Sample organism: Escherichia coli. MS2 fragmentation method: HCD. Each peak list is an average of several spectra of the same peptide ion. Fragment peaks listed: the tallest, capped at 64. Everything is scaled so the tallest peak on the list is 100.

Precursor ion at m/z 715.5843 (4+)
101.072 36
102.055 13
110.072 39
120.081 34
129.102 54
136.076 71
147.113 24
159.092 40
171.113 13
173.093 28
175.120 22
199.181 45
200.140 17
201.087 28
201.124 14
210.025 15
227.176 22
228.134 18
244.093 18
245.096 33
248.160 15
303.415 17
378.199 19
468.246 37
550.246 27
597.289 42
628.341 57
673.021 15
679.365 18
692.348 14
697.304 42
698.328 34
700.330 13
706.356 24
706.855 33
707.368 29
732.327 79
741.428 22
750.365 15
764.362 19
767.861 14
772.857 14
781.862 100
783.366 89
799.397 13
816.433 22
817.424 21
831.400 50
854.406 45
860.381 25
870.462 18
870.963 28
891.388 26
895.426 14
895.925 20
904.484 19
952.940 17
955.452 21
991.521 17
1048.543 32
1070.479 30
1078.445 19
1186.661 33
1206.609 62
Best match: LTM[Oxidation]QHAQQHGWEVVQDTAWEGYTK
Confidence: almost certain
Mods: oxidation on M3
Intensity explained: 46%
Taxon: Escherichia coli
Stretches of unproven order: L1-A6, Q7-E12, G21-Y22
Labelled peaks:
| m/z | ion |
|---|---|
| 781.862 | b(13)^2 |
| 783.366 | y(6) |
| 732.327 | b(12)^2 |
| 136.076 | Y immonium |
| 129.102 | y(1)-H2O |
| 831.400 | b(14)^2 |
| 854.406 | y(7) |
| 597.289 | y(5) |
| 159.092 | W immonium |
| 110.072 | H immonium |
| 468.246 | y(4) |
| 101.072 | Q immonium |
| 698.328 | b(6) |
| 1070.479 | y(9) |
| 147.113 | y(1) |
| 955.452 | y(8) |
| 895.925 | b(15)^2 isotope |
| 952.940 | b(16)^2 |
| 248.160 | y(2) |
| 895.426 | b(15)^2 |
| 772.857 | b(13)-H2O^2 |
| 102.055 | E immonium |